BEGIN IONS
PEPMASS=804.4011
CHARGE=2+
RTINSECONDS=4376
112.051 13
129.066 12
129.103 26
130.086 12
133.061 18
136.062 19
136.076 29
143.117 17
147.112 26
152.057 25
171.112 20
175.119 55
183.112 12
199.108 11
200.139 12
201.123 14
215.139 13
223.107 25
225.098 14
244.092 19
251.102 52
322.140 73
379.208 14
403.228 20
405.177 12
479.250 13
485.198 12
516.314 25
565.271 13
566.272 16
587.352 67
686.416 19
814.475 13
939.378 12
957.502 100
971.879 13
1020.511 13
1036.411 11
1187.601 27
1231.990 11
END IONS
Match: SYAVTEPGAGSDVAGVK
Est. probability: 80%
Neutral mass: 1606.788 Da
Fragment ions: 129.103 = y1-H2O, 130.086 = y1-NH3, 136.076 = imm(Y), 147.112 = y1, 223.107 = a2, 251.102 = b2, 322.140 = b3, 479.250 = y11++, 485.198 = int(PGAGSD), 957.502 = y11, 1187.601 = y13

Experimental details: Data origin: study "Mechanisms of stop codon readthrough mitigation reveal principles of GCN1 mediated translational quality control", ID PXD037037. The study covers Caenorhabditis elegans and Homo sapiens. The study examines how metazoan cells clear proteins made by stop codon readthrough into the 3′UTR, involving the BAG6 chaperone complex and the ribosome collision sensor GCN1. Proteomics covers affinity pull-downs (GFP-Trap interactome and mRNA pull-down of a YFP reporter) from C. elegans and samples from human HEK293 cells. Peptides were generated by digestion with trypsin. How were the spectra acquired? On Q Exactive HF, using HCD.